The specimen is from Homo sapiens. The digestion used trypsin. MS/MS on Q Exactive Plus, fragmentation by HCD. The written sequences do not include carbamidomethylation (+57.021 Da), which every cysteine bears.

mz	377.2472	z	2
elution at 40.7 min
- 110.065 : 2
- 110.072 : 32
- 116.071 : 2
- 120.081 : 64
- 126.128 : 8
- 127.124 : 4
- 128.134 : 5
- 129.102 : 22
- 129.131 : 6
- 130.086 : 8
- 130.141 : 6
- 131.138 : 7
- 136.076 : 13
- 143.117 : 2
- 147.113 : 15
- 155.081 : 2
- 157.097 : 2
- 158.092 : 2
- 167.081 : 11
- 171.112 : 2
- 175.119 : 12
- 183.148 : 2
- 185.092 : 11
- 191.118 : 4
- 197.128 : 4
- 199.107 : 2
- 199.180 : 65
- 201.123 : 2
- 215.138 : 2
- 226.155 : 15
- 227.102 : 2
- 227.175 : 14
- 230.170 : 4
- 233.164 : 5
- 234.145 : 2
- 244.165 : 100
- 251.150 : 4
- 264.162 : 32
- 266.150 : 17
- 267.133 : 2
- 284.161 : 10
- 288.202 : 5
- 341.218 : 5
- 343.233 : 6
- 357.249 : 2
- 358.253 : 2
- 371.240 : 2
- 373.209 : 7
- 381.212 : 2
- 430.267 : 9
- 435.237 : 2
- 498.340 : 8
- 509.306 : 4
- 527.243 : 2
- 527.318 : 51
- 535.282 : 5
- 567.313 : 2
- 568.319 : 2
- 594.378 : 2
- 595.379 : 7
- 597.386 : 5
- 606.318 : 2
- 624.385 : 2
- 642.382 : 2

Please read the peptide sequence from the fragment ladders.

At charge 2+, a precursor m/z of 377.2472 gives a neutral mass of 752.480 Da.

y ions in order from the C-terminus, measured from water plus a proton (19.018):
y1 147.113: +128.095 = K
y2 244.165: +97.052 = P
y3 343.233: +99.068 = V
y4 430.267: +87.034 = S
y5 527.318: +97.051 = P
Final y -> MH+: 226.17 = perhaps L/I + L/I

What the steps support is {226.17}PSVPK; they leave the rest open.

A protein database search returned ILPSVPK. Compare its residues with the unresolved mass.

IL weighs 226.168, for the gap of 226.17.
The whole peptide comes to 752.480 Da, against 752.480 measured.

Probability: 0.99
Fragment ions: 147.113 -> y1 | 244.165 -> y2 | 343.233 -> y3 | 430.267 -> y4 | 527.318 -> y5 | 264.162 -> y5++ | 227.175 -> b2 | 129.102 -> y1-H2O | 130.086 -> y1-NH3 | 226.155 -> y2-H2O | 509.306 -> y5-H2O | 199.180 -> a2 | 157.097 -> int PS-CO | 167.081 -> int PS-H2O | 185.092 -> int PS | 197.128 -> int VP | 266.150 -> int PSV-H2O | 284.161 -> int PSV | 381.212 -> int PSVP